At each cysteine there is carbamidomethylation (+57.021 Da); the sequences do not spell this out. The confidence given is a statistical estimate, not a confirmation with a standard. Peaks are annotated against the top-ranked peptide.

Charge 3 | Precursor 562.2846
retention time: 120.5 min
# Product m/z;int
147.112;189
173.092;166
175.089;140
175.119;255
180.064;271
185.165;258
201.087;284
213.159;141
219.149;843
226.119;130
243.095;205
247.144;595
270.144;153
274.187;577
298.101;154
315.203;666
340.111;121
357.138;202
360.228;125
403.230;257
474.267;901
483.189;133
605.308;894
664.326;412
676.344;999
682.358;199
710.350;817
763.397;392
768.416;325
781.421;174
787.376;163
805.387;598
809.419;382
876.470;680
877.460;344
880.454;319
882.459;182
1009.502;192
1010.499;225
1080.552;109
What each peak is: {"175.119": "y1", "274.187": "y2", "403.230": "y3", "474.267": "y4", "605.308": "y5", "676.344": "y6", "805.387": "y7", "710.350": "b6", "809.419": "b7", "880.454": "b8", "1009.502": "b9", "787.376": "y7-H2O", "315.203": "a3", "682.358": "a6", "781.421": "a7", "173.092": "int(AE-CO)", "201.087": "int(AE)", "219.149": "int(FV-CO)", "247.144": "int(FV)", "483.189": "int(DYGF)", "1010.499": "b9 iso1"}
Top candidate: KVDYGFVAEAMAEVR (99%)
Elemental formula: C75H117N19O23S
Calculated monoisotopic mass: 1683.8290 Da
Precursor mass error: +1.7 ppm
Matched intensity: 68%
Cleavages seen: 9 of 14
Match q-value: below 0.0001

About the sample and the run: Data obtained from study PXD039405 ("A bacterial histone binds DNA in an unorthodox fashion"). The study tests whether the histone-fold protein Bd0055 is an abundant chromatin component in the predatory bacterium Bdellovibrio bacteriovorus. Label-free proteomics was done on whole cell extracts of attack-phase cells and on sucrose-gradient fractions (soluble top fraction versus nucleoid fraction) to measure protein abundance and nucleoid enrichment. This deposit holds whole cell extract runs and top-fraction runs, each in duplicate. Sample details: organism: Bdellovibrio bacteriovorus; material: cells; extract: whole cell extract; method: Q Exactive, HCD, 120 min gradient. Proteins were cut into peptides with trypsin. Acquired with HCD fragmentation.